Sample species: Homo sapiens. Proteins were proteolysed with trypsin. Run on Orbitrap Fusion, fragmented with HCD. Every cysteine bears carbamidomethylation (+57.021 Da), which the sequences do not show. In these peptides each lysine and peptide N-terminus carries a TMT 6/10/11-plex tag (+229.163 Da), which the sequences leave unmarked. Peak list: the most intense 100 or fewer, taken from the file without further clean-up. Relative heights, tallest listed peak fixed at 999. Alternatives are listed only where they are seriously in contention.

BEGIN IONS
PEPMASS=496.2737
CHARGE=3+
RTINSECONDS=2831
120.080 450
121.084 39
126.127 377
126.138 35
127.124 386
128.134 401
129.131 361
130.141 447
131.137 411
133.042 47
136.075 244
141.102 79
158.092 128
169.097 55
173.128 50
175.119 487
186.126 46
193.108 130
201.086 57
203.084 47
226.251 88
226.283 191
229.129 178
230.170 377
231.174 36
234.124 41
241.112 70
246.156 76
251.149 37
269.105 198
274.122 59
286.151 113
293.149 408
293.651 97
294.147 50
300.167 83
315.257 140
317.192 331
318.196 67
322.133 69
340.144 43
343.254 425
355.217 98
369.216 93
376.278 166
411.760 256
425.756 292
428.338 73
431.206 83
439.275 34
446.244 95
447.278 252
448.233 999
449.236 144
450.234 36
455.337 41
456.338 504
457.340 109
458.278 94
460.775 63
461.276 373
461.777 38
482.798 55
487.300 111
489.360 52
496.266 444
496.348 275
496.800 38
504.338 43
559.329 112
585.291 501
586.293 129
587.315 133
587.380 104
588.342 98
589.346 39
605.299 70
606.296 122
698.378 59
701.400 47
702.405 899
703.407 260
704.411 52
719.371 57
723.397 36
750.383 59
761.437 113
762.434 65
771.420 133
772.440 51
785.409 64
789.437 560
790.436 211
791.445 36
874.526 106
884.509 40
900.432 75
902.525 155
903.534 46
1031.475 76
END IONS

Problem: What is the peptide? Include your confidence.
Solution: LIMDSLHMAAR 0.99

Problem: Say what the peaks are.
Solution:
  126.127 reporter
  127.124 reporter
  128.134 reporter
  129.131 reporter
  130.141 reporter
  131.137 reporter
  158.092 y1-NH3
  175.119 y1
  203.084 int. MA
  229.129 y2-NH3
  230.170 intact tag
  231.174 intact tag M+1
  241.112 int. HM-CO
  246.156 y2
  251.149 int. LH
  269.105 int. HM
  274.122 int. MAA
  293.149 y5++
  293.651 y5++ M+1
  300.167 y3-NH3
  315.257 a1
  317.192 y3
  318.196 y3 M+1
  340.144 int. HMA
  343.254 b1
  428.338 a2
  431.206 y4-NH3
  448.233 y4
  449.236 y4 M+1
  456.338 b2
  457.340 b2 M+1
  585.291 y5
  586.293 y5 M+1
  587.380 b3
  698.378 y6
  702.405 b4
  703.407 b4 M+1
  704.411 b4 M+2
  761.437 a5
  762.434 a5 M+1
  771.420 b5-H2O
  785.409 y7
  789.437 b5
  790.436 b5 M+1
  791.445 b5 M+2
  874.526 a6
  884.509 b6-H2O
  900.432 y8
  902.525 b6
  903.534 b6 M+1
  1031.475 y9

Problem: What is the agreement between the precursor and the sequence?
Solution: The m/z should be 496.2739 in theory, so the error is -0.4 ppm.